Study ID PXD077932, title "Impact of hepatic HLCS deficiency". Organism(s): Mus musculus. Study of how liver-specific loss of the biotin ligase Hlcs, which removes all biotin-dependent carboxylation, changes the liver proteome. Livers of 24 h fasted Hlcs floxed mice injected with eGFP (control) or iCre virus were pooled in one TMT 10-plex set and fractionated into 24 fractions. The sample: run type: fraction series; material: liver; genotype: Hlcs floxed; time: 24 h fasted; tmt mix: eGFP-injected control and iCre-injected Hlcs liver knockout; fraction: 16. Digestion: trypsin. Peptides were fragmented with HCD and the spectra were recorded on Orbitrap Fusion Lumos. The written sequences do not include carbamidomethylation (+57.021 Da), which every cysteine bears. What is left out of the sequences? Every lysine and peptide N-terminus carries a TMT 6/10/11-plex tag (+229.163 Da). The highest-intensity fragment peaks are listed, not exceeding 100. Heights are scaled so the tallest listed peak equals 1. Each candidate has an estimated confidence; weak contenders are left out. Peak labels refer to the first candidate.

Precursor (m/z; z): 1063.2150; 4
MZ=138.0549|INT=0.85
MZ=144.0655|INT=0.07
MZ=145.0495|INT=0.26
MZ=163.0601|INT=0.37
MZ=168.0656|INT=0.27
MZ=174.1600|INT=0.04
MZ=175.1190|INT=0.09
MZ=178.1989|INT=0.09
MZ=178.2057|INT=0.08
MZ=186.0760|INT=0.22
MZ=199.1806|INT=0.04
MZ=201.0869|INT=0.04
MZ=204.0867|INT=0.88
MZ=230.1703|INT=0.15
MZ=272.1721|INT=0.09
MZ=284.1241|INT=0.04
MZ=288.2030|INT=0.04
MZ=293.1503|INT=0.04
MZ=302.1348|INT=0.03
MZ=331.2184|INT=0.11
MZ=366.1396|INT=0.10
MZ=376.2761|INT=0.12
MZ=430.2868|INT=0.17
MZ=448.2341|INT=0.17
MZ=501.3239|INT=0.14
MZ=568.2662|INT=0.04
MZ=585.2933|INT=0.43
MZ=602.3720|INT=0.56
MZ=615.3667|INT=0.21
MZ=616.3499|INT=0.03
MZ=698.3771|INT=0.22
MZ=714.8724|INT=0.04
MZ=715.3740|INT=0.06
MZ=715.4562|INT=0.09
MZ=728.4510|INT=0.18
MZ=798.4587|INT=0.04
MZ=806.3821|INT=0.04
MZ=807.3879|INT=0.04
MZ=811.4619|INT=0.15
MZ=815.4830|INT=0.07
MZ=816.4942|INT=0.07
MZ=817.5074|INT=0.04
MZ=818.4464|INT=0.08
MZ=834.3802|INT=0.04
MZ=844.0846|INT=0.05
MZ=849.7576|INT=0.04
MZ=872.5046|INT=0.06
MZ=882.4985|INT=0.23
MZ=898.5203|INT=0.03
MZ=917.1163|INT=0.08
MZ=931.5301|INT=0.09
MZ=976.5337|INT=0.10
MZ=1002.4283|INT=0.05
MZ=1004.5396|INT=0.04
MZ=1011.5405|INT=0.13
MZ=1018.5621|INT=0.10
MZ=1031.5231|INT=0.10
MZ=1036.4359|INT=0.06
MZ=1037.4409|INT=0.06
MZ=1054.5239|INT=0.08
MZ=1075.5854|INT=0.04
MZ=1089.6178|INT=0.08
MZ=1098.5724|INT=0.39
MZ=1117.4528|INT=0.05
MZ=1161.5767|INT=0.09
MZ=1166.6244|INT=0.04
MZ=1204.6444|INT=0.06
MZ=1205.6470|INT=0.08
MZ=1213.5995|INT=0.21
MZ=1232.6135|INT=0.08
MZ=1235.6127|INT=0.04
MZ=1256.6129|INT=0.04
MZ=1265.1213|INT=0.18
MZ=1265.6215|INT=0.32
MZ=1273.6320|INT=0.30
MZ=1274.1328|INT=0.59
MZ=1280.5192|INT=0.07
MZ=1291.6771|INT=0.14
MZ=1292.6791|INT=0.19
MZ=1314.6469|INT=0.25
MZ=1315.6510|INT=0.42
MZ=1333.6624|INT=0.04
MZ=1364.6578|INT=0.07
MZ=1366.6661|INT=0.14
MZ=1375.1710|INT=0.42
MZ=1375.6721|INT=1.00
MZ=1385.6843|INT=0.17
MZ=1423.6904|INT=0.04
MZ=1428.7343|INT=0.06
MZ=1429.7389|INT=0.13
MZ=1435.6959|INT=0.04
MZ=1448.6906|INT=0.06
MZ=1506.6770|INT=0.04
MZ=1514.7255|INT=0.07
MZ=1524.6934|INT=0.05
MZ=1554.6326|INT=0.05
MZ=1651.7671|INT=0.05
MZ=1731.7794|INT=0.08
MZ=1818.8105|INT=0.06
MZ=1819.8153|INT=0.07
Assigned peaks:
ion	m/z
HexNAc fragment oxonium	138.0549
HexNAc fragment oxonium	144.0655
HexNAc-2H2O oxonium	168.0656
y1	175.1190
HexNAc-H2O oxonium	186.0760
internal EA	201.0869
HexNAc oxonium	204.0867
tag ion	230.1703
internal EAT-H2O	284.1241
y2	288.2030
y4²⁺	293.1503
internal EAT	302.1348
b1	331.2184
HexHexNAc oxonium	366.1396
b2	430.2868
y3	448.2341
b3	501.3239
y4-NH3	568.2662
y4	585.2933
b4	615.3667
y5	698.3771
b5	728.4510
b6-NH3	798.4587
y6	811.4619
b6	815.4830
b7	872.5046
y7	882.4985
Y1³⁺	917.1163
y8	1011.5405
y9	1098.5724
b9	1161.5767
y10	1213.5995
b10	1232.6135
Y0²⁺	1273.6320
Y0²⁺ iso1	1274.1328
y11	1314.6469
b11-H2O	1315.6510
b11	1333.6624
Y1²⁺	1375.1710
Y1²⁺ iso1	1375.6721
y12	1385.6843
b12	1448.6906
y13	1514.7255
y15	1731.7794
y16	1818.8105
y16 iso1	1819.8153
Top candidate: TVAN(+1702.58)LSGCEATDSEALIHCLR isolated at M+1
Confidence: 90%
Modified residues: an N-glycan of composition HexNAc2Hex8 on N4; Monoisotopic mass: 4247.8281 Da; Intensity explained: 66%; Bond coverage: 20 of 20; Protein: Pyrethroid hydrolase Ces2a (Ces2a, Q8QZR3); Neutral mass: 4248.831 Da (M+1 peak)